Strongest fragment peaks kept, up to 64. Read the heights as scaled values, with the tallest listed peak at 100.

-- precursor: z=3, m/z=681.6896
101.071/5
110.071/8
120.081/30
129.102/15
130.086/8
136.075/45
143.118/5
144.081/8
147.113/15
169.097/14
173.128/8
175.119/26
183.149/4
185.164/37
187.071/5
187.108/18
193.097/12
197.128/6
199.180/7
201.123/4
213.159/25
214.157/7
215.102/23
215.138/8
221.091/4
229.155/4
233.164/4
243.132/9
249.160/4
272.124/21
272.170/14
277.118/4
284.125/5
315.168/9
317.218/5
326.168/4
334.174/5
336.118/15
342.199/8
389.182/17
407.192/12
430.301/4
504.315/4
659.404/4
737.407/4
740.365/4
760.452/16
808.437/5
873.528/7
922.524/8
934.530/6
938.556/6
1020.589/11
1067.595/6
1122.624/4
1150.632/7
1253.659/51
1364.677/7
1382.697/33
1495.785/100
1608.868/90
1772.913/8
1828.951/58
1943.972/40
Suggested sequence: VDGYILEGEELAFYLRR, 0.99
Mods: none; Error: -0.2 ppm; Intensity explained: 64%; Bonds covered: 10 of 16; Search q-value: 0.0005; From protein: 40S ribosomal protein S8 (DASC09_035480, A0AAV5QPY6); Neutral mass: 2042.047 Da; Order not fixed by the main ion series: G8-E9, L11-R16
Peak annotations: 120.081 [F immonium]; 136.075 [Y immonium]; 175.119 [y1]; 187.071 [EG internal]; 187.108 [a2]; 193.097 [GY-28 internal]; 215.102 [b2]; 215.138 [LE-28 internal]; 221.091 [GY internal]; 243.132 [LE internal]; 272.124 [b3]; 334.174 [GYI internal]; 336.118 [DGY internal]; 737.407 [y5-17]; 808.437 [y6-17]; 938.556 [y7]; 1067.595 [y8]; 1253.659 [y10]; 1364.677 [y11-18]; 1382.697 [y11]; 1495.785 [y12]; 1608.868 [y13]; 1828.951 [y15]; 1943.972 [y16]

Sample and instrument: The digest was prepared with trypsin. Tandem mass spectra were obtained on Q Exactive. Where isotope peaks gave a fragment's charge, it was converted to its singly charged m/z.